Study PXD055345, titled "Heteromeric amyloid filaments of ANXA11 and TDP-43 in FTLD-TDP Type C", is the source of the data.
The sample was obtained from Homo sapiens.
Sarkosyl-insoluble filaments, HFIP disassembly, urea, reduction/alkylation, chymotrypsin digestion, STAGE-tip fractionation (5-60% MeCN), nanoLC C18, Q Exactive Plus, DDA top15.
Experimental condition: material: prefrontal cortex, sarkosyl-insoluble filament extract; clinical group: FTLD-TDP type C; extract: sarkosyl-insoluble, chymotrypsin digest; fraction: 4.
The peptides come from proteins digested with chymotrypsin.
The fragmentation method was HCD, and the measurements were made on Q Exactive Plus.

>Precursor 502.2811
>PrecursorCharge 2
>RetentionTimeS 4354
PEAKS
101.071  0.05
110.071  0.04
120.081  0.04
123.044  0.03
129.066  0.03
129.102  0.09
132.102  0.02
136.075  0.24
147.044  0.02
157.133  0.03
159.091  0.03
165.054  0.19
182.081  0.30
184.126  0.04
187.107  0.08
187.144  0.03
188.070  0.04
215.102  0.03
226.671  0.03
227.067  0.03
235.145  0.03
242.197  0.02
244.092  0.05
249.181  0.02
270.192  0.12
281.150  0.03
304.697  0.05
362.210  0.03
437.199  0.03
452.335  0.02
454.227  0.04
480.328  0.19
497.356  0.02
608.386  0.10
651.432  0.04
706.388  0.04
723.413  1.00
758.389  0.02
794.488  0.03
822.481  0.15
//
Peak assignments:
y1 182.081
y2 281.150
b2 270.192
b4 480.328
b5 608.386
b5++ 304.697
b6 723.413
b6++ 362.210
b7 822.481
b6-NH3 706.388
a2 242.197
a4 452.335
a7 794.488
internal-DV-CO 187.107
internal-DV 215.102
internal-QD 244.092
internal-PLQD 454.227
immonium Q 101.071
immonium Y 136.075
Potential peptides: {"RLPLQDVY": "very high"}
Modified residues: none; Elemental formula: C46H74N12O13; Monoisotopic mass: 1002.5498 Da; Error: -2.2 ppm; Cleavages seen: 5 of 7; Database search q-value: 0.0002; Residues the ladder does not order: R1-L2, P3-L4